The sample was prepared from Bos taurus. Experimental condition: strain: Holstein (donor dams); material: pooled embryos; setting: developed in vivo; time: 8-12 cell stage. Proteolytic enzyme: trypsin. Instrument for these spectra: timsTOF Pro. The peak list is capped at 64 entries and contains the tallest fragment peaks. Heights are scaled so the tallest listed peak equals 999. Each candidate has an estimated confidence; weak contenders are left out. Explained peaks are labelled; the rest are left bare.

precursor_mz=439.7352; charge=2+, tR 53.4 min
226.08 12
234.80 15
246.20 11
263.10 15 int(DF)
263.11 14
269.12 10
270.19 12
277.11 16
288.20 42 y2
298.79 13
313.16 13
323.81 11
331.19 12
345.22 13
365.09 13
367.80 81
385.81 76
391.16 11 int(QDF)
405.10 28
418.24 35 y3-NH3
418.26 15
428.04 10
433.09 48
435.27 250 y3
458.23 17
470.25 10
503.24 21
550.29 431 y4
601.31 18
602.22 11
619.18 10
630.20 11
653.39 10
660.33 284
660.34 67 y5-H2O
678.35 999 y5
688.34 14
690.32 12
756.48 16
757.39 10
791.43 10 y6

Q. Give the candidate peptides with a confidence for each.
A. SLQDFLR
How sure: near certain

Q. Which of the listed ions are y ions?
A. y2, y3, y4, y5 and y6.

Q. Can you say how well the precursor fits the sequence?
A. Error in ppm: -11.3 (calculated m/z 439.7402).